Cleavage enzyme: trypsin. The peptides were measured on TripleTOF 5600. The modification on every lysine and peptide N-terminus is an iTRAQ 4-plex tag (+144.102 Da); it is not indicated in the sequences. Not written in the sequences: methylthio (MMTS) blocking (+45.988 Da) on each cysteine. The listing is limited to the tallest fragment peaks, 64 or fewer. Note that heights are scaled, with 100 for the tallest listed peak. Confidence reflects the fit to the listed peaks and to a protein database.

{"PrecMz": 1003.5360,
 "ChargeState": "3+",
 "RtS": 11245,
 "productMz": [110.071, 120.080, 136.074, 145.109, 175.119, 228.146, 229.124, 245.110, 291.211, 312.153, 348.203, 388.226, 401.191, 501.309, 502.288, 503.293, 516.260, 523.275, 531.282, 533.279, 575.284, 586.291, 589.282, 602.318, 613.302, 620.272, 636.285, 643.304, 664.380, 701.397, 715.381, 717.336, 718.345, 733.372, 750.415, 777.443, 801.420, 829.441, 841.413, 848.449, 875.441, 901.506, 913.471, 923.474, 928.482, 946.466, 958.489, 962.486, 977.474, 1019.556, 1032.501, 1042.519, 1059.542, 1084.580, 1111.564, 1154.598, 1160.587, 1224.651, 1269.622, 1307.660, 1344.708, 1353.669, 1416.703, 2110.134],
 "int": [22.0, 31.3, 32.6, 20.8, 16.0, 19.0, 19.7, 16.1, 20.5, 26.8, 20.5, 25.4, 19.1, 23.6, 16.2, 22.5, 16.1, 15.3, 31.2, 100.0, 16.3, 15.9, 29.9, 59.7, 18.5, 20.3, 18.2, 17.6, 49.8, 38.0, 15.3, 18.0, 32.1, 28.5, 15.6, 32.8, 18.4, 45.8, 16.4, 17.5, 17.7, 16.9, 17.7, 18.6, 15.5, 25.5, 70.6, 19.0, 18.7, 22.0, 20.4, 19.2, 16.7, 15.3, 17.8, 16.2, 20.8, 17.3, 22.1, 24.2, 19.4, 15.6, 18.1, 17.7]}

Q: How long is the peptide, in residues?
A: Its length is 26 residues.

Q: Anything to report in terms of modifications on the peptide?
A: No, none to report.

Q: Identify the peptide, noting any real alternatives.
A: GVTEAVQEPVDFATLFTIAQVDPNFR (90%)

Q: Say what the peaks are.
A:
  175.119 y1
  533.279 y4
  875.441 y7
  946.466 y8
  1059.542 y9
  1160.587 y10
  1307.660 y11
  531.282 b4
  602.318 b5
  701.397 b6
  829.441 b7
  958.489 b8
  1154.598 b10
  1269.622 b11
  1416.703 b12
  516.260 y4-NH3
  1042.519 y9-NH3
  503.293 a4
  312.153 internal PVD
  120.080 imm. F
  145.109 tag ion

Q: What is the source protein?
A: 3-deoxy-D-manno-octulosonic-acid transferase N-terminal domain-containing protein (DN052_05800, A0A2W1KT74), residues 176 to 201.

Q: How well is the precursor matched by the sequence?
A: The deviation from the calculated m/z of 1003.5210 is +14.9 ppm.

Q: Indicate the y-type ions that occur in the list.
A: y1, y4, y7, y8, y9, y10 and y11.